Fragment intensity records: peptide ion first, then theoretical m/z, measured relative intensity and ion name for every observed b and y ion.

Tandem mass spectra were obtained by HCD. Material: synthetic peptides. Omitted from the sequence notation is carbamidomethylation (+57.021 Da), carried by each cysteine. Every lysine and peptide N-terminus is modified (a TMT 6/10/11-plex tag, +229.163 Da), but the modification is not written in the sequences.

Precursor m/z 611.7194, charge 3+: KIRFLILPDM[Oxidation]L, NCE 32
[132.102] 8 (y1)
[279.137] 20 (y2)
[394.164] 4 (y3)
[428.810] 2 (b3^2)
[491.217] 25 (y4)
[502.344] 2 (b4^2)
[558.887] 13 (b5^2)
[604.301] 3 (y5)
[615.429] 55 (b6^2)
[671.971] 100 (b7^2)
[778.010] 79 (b9^2)
[851.528] 8 (b10^2)
[1229.850] 1 (b6)

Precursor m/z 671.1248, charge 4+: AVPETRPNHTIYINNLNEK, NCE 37
[301.207] 16 (b1)
[376.276] 52 (y1)
[400.276] 23 (b2)
[411.230] 11 (b9^3)
[442.264] 5 (b6^2)
[444.912] 45 (b10^3)
[482.607] 14 (b11^3)
[505.318] 41 (y2)
[536.961] 25 (b12^3)
[547.811] 16 (b8^2)
[612.670] 11 (b14^3)
[616.341] 27 (b9^2)
[619.361] 100 (y3)
[626.371] 18 (b4)
[650.685] 7 (b15^3)
[666.865] 50 (b10^2)
[688.379] 7 (b16^3)
[723.407] 66 (b11^2)
[732.445] 16 (y4)
[804.938] 66 (b12^2)
[846.488] 9 (y5)
[861.480] 16 (b13^2)
[918.502] 25 (b14^2)
[960.531] 7 (y6)
[975.523] 16 (b15^2)

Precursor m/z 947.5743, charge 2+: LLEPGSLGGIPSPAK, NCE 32
[343.254] 24 (b1)
[376.276] 16 (y1)
[456.338] 26 (b2)
[544.366] 32 (y3)
[585.381] 95 (b3)
[631.398] 4 (y4)
[655.388] 9 (y12^2)
[682.434] 2 (b4)
[728.450] 100 (y5)
[739.455] 4 (b5)
[826.487] 8 (b6)
[841.534] 4 (y6)
[898.556] 6 (y7)
[939.571] 10 (b7)
[955.577] 16 (y8)
[996.593] 5 (b8)
[1053.614] 15 (b9)
[1068.661] 5 (y9)
[1155.693] 3 (y10)
[1166.698] 33 (b10)
[1212.715] 3 (y11)
[1309.768] 45 (y12)
[1350.783] 5 (b12)
[1438.810] 6 (y13)
[1518.873] 2 (b14)
[1551.894] 5 (y14)

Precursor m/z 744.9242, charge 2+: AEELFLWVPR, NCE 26
[175.119] 29 (y1)
[272.172] 83 (y2)
[301.207] 42 (b1)
[371.240] 20 (y3)
[430.250] 51 (b2)
[557.319] 25 (y4)
[559.292] 56 (b3)
[670.404] 17 (y5)
[672.377] 32 (b4)
[817.472] 34 (y6)
[819.445] 56 (b5)
[930.556] 44 (y7)
[932.529] 100 (b6)
[1059.599] 44 (y8)
[1118.608] 59 (b7)
[1188.641] 36 (y9)
[1217.677] 98 (b8)

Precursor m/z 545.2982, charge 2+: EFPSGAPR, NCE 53
[175.119] 36 (y1)
[272.172] 25 (y2)
[343.209] 3 (y3)
[359.213] 100 (b1)
[400.230] 9 (y4)
[487.262] 8 (y5)
[506.281] 70 (b2)
[584.315] 15 (y6)
[603.334] 6 (b3)
[690.366] 13 (b4)
[731.383] 10 (y7)
[747.387] 15 (b5)

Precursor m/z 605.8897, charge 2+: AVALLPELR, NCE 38
[175.119] 42 (y1)
[288.203] 100 (y2)
[301.207] 34 (b1)
[400.276] 24 (b2)
[471.313] 36 (b3)
[514.298] 13 (y4)
[584.397] 70 (b4)
[627.382] 6 (y5)
[697.481] 68 (b5)
[740.466] 8 (y6)
[794.534] 2 (b6)
[811.504] 20 (y7)
[910.572] 18 (y8)
[923.576] 23 (b7)
[1036.660] 3 (b8)

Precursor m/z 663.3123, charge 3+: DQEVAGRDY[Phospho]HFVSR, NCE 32
[175.119] 100 (y1)
[262.151] 69 (y2)
[345.197] 52 (b1)
[361.219] 30 (y3)
[473.256] 10 (b2)
[493.267] 43 (b7^2)
[508.288] 24 (y4)
[550.780] 86 (b8^2)
[580.256] 13 (y8^2)
[602.298] 72 (b3)
[608.767] 39 (y9^2)
[644.285] 45 (y10^2)
[672.295] 23 (b9^2)
[693.819] 79 (y11^2)
[701.367] 30 (b4)
[740.825] 67 (b10^2)
[772.404] 16 (b5)
[814.359] 89 (b11^2)
[822.370] 17 (y13^2)
[863.893] 45 (b12^2)
[888.376] 38 (y6)
[907.409] 39 (b13^2)
[1003.403] 18 (y7)

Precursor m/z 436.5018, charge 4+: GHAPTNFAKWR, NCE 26
[175.119] 3 (y1)
[212.629] 32 (b2^2)
[248.147] 16 (b3^2)
[287.192] 3 (b1)
[296.674] 2 (b4^2)
[347.198] 3 (b5^2)
[359.732] 1 (y3^2)
[395.250] 4 (y4^2)
[404.219] 2 (b6^2)
[416.907] 64 (y8^3)
[424.251] 57 (b2)
[440.586] 6 (y9^3)
[461.603] 2 (b9^3)
[468.784] 8 (y5^2)
[477.753] 1 (b7^2)
[495.288] 41 (b3)
[525.806] 30 (y6^2)
[576.330] 42 (y7^2)
[624.856] 100 (y8^2)
[660.375] 5 (y9^2)

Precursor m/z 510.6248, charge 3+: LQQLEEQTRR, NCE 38
[166.114] 4 (y2^2)
[175.119] 69 (y1)
[216.638] 4 (y3^2)
[280.667] 36 (y4^2)
[331.220] 2 (y2)
[343.254] 40 (b1)
[345.188] 58 (y5^2)
[409.709] 7 (y6^2)
[432.268] 7 (y3)
[466.251] 8 (y7^2)
[471.313] 74 (b2)
[530.281] 6 (y8^2)
[560.326] 10 (y4)
[594.310] 23 (y9^2)
[599.371] 100 (b3)
[678.378] 32 (b9^2)
[689.369] 17 (y5)
[712.456] 28 (b4)
[818.411] 7 (y6)
[841.498] 26 (b5)
[970.541] 11 (b6)
[1098.599] 3 (b7)
[1199.647] 2 (b8)

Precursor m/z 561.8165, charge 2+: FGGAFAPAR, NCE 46
[175.119] 78 (y1)
[246.156] 3 (y2)
[343.209] 24 (y3)
[377.239] 13 (b1)
[414.246] 12 (y4)
[434.260] 10 (b2)
[491.282] 42 (b3)
[561.314] 11 (y5)
[562.319] 100 (b4)
[632.352] 3 (y6)
[689.373] 2 (y7)
[709.387] 51 (b5)
[746.394] 16 (y8)
[780.424] 14 (b6)

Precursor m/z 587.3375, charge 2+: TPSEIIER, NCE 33
[175.119] 100 (y1)
[304.162] 5 (y2)
[331.218] 92 (b1)
[417.246] 2 (y3)
[422.232] 3 (y7^2)
[515.303] 2 (b3)
[530.330] 18 (y4)
[644.345] 22 (b4)
[746.404] 1 (y6)
[757.429] 18 (b5)
[843.457] 35 (y7)
[870.513] 9 (b6)
[999.556] 13 (b7)

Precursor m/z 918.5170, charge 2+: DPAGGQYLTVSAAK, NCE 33
[345.197] 100 (b1)
[376.276] 30 (y1)
[442.250] 4 (b2)
[447.313] 20 (y2)
[513.287] 13 (b3)
[518.350] 14 (y3)
[570.308] 8 (b4)
[605.382] 36 (y4)
[627.330] 7 (b5)
[704.450] 13 (y5)
[746.422] 14 (y13^2)
[755.389] 15 (b6)
[805.498] 22 (y6)
[1031.536] 10 (b8)
[1081.646] 9 (y8)
[1132.584] 8 (b9)
[1209.704] 2 (y9)
[1231.652] 7 (b10)
[1266.725] 3 (y10)
[1318.684] 4 (b11)
[1323.747] 6 (y11)
[1389.721] 2 (b12)
[1394.784] 2 (y12)
[1460.758] 3 (b13)
[1491.837] 24 (y13)